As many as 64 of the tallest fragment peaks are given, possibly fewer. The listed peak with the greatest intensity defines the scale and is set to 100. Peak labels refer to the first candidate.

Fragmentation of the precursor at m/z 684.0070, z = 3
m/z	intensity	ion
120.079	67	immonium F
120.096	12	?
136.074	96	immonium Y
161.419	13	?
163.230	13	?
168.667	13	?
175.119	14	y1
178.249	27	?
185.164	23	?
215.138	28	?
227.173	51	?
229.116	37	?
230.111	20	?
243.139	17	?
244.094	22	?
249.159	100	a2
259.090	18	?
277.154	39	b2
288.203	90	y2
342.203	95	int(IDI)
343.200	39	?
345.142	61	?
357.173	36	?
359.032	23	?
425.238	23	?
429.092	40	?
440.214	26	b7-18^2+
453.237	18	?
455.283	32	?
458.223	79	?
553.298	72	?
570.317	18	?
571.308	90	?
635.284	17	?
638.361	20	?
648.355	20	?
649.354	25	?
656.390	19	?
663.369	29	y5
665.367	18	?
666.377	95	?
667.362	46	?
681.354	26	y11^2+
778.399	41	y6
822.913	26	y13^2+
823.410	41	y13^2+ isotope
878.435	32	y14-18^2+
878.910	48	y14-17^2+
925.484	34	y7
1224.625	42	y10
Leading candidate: YLEPWHADIFDFIDIR
Probability correct: 99%
PTMs: none; Precursor error: -0.2 ppm; Explained intensity: 44%; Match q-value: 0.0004; Precursor neutral mass: 2048.999 Da; Cleavage: one end was not made by the enzyme

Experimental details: The sample: organism: Saccharomyces cerevisiae. Proteolysis was carried out with trypsin. The method of fragmentation was HCD.